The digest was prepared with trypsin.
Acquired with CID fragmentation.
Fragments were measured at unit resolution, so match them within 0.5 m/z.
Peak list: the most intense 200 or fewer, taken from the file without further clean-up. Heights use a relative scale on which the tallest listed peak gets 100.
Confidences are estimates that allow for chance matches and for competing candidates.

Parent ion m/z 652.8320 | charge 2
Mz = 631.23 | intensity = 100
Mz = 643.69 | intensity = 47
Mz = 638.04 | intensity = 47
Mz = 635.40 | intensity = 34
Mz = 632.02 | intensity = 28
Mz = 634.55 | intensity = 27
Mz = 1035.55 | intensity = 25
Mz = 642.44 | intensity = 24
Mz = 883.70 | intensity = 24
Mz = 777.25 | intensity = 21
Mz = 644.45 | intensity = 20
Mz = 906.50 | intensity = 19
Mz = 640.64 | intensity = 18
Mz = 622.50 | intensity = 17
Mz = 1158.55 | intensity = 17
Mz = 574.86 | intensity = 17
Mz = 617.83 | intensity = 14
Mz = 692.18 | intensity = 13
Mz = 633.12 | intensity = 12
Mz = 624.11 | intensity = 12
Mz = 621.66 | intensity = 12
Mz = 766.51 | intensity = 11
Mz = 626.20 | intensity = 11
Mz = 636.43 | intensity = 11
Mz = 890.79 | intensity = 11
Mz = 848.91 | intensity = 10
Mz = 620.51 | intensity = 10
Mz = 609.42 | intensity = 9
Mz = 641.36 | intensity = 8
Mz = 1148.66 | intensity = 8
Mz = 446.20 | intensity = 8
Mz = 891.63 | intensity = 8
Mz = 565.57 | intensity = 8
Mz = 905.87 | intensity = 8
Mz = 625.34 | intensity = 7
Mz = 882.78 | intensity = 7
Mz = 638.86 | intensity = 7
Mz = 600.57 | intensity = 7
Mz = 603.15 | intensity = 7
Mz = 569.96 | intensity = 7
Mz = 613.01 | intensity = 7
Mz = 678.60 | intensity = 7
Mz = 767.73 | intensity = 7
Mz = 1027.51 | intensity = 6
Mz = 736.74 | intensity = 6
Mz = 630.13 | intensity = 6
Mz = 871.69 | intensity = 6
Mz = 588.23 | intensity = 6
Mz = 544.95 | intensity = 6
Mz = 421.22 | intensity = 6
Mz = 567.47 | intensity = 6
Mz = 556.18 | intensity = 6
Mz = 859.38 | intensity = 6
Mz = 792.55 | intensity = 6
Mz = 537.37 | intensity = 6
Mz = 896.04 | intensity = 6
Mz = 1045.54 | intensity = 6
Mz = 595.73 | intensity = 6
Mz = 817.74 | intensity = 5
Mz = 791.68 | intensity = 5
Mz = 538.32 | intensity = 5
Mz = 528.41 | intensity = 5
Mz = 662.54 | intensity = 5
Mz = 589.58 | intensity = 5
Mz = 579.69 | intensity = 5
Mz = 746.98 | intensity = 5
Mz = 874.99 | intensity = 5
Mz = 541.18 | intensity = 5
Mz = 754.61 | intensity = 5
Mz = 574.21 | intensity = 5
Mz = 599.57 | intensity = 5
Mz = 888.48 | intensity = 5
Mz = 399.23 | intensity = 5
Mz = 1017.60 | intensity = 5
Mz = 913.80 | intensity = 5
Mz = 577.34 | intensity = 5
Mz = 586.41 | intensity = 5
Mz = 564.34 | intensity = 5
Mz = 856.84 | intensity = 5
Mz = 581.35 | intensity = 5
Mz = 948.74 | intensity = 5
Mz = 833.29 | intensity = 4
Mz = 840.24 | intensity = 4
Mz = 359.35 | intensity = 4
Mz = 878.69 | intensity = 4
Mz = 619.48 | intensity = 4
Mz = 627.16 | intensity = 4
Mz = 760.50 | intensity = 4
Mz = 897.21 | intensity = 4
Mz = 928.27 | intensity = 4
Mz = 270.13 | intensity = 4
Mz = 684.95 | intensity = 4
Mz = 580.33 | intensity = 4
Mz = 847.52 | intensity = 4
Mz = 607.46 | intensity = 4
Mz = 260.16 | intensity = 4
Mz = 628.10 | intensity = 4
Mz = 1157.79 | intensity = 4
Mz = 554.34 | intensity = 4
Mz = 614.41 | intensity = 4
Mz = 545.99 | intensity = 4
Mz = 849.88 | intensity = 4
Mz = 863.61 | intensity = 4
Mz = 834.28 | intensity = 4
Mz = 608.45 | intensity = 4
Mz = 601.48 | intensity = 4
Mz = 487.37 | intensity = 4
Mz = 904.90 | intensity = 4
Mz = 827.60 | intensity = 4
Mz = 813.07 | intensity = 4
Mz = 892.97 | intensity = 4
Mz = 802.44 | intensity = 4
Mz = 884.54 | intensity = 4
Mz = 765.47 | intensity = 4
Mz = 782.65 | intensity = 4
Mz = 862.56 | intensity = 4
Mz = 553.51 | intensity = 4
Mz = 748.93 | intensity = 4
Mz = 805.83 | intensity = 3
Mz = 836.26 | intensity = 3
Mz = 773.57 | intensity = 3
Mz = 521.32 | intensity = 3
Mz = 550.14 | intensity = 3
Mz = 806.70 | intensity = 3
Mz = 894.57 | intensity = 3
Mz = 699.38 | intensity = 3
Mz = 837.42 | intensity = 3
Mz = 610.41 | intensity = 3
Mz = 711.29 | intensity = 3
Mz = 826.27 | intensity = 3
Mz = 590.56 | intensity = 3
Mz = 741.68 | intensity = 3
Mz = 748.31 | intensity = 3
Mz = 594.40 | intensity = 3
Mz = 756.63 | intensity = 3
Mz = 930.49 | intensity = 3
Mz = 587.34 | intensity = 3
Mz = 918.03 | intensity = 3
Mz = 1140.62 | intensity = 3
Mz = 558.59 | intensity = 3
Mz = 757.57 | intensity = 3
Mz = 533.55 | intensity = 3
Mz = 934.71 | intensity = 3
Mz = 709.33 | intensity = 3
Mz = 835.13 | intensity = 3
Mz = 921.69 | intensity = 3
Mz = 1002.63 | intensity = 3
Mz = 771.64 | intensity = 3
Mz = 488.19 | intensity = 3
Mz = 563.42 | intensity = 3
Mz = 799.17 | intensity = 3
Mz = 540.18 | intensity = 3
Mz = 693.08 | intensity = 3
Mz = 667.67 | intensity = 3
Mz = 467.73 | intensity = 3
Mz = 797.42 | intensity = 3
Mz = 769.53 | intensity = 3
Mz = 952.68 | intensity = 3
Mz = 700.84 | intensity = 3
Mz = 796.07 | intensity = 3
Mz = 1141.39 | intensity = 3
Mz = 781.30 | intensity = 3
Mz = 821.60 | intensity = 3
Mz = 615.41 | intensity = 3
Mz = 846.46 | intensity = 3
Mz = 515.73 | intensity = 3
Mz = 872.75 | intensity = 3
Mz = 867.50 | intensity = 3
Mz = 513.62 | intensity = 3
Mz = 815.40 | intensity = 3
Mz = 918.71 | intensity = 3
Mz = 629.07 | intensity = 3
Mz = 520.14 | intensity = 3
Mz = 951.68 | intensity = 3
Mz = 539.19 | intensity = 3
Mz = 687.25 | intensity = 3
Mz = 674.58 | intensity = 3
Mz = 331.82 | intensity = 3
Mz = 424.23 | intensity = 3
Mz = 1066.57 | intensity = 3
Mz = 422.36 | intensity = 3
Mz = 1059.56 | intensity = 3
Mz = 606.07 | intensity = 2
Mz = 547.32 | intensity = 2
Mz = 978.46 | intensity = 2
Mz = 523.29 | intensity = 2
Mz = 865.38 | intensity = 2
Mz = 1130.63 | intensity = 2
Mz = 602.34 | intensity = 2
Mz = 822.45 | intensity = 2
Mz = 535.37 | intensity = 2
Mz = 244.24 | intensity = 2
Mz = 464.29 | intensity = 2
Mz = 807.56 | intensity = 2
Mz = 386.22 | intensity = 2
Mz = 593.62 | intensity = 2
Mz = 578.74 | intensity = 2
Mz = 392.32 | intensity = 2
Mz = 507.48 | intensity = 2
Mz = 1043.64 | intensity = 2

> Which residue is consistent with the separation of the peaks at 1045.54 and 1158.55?
A difference of 113.01 is observed; it matches leucine or isoleucine (L/I), residue mass 113.08.

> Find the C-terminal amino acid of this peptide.
Lysine, K.

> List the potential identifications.
- (+43.01)-LIEEDDTSVLK, highly likely

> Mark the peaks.
- 260.16: y2+
- 359.35: y3+
- 446.20: y4+
- 777.25: y7+
- 906.50: y8+
- 1035.55: y9+
- 1148.66: y10+
- 574.86: y10++
- 399.23: b3+
- 528.41: b4+
- 859.38: b7+
- 1045.54: b9+
- 1158.55: b10+
- 643.69: precursor-H2O++